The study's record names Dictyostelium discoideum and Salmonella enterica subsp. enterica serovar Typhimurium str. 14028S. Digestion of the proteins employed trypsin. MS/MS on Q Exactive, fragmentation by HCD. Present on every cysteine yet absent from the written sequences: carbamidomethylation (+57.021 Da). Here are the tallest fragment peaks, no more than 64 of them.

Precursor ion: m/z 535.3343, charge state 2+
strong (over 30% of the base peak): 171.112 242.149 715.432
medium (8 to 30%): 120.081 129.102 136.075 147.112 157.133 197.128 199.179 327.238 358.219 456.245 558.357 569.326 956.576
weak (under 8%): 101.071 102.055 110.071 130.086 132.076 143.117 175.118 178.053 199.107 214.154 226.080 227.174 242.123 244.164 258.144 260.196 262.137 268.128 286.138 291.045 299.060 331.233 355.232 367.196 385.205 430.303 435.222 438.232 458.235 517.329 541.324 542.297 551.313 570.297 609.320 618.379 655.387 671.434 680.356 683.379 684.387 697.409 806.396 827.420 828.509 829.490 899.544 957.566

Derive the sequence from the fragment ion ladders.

The precursor ion at m/z 535.3343 carries charge 2+, so its neutral mass is 1068.654 Da.

Series: y; read from: C-terminus; start: water plus a proton (19.018):
y1 147.112: +128.094 = K
y2 260.196: +113.084 = L/I
y3 331.233: +71.037 = A
y4 430.303: +99.070 = V
y5 517.329: +87.026 = S
y6 618.379: +101.050 = T
y7 715.432: +97.053 = P
y8 828.509: +113.077 = L/I
y9 899.544: +71.035 = A
y10 956.576: +57.032 = G
MH+ minus the last y ion: 113.09 = L/I

The b-ion series, read from the N-terminus, with a start of 1.007 (one proton):
b2 171.112: +170.105 = possibly A + V, or G + L/I
b3 242.149: +71.037 = A
b4 355.232: +113.083 = L/I

Peptide match IGAIPTSVALK; calc. mass 1068.654 Da. These steps cannot tell L from I.

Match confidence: near certain
Peak labels: [(147.112, "y1+"), (260.196, "y2+"), (331.233, "y3+"), (430.303, "y4+"), (517.329, "y5+"), (618.379, "y6+"), (715.432, "y7+"), (358.219, "y7++"), (828.509, "y8+"), (899.544, "y9+"), (956.576, "y10+"), (171.112, "b2+"), (242.149, "b3+"), (355.232, "b4+"), (129.102, "y1-H2O+"), (130.086, "y1-NH3+"), (143.117, "a2+"), (214.154, "a3+"), (327.238, "a4+"), (199.107, "int PT"), (258.144, "int SVA"), (268.128, "int PTS-H2O"), (286.138, "int PTS"), (385.205, "int PTSV"), (456.245, "int PTSVA"), (569.326, "int PTSVAL")]